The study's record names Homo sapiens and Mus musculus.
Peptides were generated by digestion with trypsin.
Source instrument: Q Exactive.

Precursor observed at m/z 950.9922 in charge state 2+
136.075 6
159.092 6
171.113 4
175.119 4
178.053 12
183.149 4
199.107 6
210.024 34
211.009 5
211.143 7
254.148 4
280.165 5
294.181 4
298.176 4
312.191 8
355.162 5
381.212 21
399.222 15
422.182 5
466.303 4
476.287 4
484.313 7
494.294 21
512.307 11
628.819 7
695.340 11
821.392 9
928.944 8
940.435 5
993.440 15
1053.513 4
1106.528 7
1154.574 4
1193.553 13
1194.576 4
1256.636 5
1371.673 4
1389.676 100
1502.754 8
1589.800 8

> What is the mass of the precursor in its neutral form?
Evaluating 2 × (m/z − 1.00728) gives 1899.970 Da.

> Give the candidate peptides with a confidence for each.
TPLSLPVSLGDQASISC(cam)R (0.99)

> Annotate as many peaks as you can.
y13 at 1389.676, b4-H2O at 381.212, b5-H2O at 494.294, y9 at 993.440, b4 at 399.222, y11 at 1193.553, y13 2+ at 695.340, b5 at 512.307, y7 at 821.392, y15 at 1589.800, y14 at 1502.754, b3 at 312.191, y10 at 1106.528, a5 at 484.313, PL internal at 211.143, b2 at 199.107, PLS-H2O internal at 280.165, y3 at 422.182, y1 at 175.119, a2 at 171.113, y13-H2O at 1371.673, b3-H2O at 294.181, PL-CO internal at 183.149, PLS internal at 298.176

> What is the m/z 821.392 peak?
The ion y7 gives the peak at m/z 821.392; it corresponds to the last 7 residues (QASISCR), charge 1+.

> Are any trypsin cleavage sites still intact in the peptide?
No missed sites.

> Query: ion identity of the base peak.
At m/z 1389.676: y13, corresponding to the last 13 residues (PVSLGDQASISCR), charge 1+.

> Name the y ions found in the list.
y1, y3, y7, y9, y10, y11, y13, y14 and y15.